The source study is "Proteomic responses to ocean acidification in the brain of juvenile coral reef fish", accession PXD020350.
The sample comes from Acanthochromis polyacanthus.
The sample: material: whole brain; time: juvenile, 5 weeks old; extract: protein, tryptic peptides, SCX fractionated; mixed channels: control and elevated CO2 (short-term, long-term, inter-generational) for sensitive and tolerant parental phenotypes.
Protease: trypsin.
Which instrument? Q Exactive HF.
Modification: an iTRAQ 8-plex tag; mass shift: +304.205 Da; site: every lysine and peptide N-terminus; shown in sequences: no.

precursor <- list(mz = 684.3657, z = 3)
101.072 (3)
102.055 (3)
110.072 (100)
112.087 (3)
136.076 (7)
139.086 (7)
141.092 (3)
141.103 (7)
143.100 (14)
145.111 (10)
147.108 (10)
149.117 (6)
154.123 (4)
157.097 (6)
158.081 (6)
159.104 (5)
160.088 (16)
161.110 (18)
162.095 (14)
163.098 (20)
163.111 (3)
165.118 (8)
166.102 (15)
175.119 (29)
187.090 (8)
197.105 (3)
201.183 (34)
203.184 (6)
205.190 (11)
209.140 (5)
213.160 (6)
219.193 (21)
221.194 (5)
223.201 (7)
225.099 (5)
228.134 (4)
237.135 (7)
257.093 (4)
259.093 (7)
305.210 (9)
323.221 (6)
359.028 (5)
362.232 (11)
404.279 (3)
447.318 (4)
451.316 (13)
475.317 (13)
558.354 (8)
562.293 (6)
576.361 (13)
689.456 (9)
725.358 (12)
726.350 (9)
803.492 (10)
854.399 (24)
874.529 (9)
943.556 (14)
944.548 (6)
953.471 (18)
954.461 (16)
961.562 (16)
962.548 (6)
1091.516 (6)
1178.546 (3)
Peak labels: 175.119: y1 +R | 562.293: y5 | 725.358: y6 +Y | 854.399: y7 +E | 953.471: y8 +V | 362.232: b1 +G | 475.317: b2 +I | 576.361: b3 +T | 689.456: b4 +I | 803.492: b5 +N | 874.529: b6 +A | 961.562: b7 +S | 558.354: b3-H2O | 943.556: b7-H2O | 447.318: a2 | 197.105: int SH-CO | 209.140: int HV-CO | 225.099: int SH | 228.134: int IN | 237.135: int HV | 102.055: imm E | 110.072: imm H | 112.087: imm R-NH3 | 136.076: imm Y | 305.210: whole tag
Suggested sequence: GITINASHVEYTTANR [99%]
Molecular formula: C81[13C]7H143N26[15N]O29; Calculated monoisotopic mass: 2050.0750 Da; Mass error: +0.1 ppm; Explained intensity: 49%; Bond coverage: 12 of 15; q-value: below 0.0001; Protein: Elongation factor Tu (A0A3Q1FWW2); Location: 100-115; Species: Acanthochromis polyacanthus; Stretches of unproven order: T12-N15